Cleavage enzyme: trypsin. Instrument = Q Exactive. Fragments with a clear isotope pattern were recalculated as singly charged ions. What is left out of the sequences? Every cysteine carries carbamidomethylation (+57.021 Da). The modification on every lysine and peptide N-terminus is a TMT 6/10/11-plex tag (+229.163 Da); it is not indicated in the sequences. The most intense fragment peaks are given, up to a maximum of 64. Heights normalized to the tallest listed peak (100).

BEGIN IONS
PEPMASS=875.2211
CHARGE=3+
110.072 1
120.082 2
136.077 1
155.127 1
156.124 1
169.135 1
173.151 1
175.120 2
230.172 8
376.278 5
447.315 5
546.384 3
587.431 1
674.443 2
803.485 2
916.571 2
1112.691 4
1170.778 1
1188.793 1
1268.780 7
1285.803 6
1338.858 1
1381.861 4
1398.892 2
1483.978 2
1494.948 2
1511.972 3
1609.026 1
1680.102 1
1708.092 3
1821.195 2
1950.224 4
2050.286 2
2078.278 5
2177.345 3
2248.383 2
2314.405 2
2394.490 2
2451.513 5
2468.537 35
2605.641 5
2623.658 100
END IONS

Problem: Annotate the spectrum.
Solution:
230.17,whole tag
376.28,y1
447.32,y2
546.38,y3
587.43,b1
674.44,y4
803.49,y5
916.57,y6
1112.69,y8
1170.78,b6
1268.78,b7-NH3
1285.80,b7
1338.86,y10
1381.86,b8-NH3
1398.89,b8
1483.98,a9
1494.95,b9-NH3
1511.97,b9
1609.03,b10
1680.10,a11
1708.09,b11
1821.20,b12
1950.22,b13
2050.29,a14
2078.28,b14
2177.35,b15
2248.38,b16
2623.66,precursor

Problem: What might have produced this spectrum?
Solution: {"KISNIRDLLPVLEQVAK": "99%"}

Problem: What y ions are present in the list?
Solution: y1, y2, y3, y4, y5, y6, y8 and y10.

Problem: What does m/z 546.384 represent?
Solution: The ion observed at m/z 546.384 is y3. It represents the last 3 residues (VAK), charge 1+.